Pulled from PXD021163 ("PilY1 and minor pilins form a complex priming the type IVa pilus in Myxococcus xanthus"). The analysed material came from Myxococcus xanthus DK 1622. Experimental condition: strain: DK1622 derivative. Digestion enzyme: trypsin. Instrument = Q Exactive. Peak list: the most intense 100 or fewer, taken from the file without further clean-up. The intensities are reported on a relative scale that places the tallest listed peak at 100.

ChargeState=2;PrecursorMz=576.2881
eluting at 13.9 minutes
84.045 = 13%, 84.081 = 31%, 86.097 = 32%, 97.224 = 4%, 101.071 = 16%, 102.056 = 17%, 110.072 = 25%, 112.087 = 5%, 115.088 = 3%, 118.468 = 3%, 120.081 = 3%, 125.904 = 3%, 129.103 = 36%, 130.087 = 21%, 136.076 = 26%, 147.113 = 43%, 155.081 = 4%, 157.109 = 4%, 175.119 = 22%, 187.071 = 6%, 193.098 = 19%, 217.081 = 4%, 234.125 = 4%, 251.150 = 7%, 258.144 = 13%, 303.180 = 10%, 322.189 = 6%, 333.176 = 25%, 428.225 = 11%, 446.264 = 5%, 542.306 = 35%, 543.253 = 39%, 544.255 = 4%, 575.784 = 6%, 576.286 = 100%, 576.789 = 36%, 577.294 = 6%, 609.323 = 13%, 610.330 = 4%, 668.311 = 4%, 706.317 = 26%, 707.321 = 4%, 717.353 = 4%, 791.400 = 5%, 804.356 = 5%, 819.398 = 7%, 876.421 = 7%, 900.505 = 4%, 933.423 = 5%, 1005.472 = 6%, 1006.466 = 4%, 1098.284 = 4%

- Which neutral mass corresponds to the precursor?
  Take the m/z, subtract 1.00728, multiply what remains by 2, and you get 1150.562 Da.

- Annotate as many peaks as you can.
  576.286: precursor 2+; 147.113: y1; 543.253: b5; 576.789: precursor 2+ isotope; 129.103: y1-H2O; 86.097: imm(L/I); 84.081: imm(K-NH3); 136.076: imm(Y); 706.317: b6; 333.176: y3; 130.087: y1-NH3; 102.056: imm(E); 84.045: imm(E-H2O); 258.144: y2-H2O; 609.323: y5; 428.225: b4; 876.421: b8; 819.398: b7; 187.071: internal GE; 577.294: precursor 2+ 2nd isotope; 1005.472: b9; 446.264: y4; 112.087: imm(R-NH3); 791.400: a7; 1006.466: b9 isotope; 707.321: b6 isotope; 544.255: b5 isotope; 610.330: y5 isotope

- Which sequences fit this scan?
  {"RAAEN[+0.9840]YLGEK": "99%"}

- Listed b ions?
  b4, b5, b6, b7, b8 and b9.

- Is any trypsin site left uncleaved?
  Missed cleavages: 1; C-terminal to R1.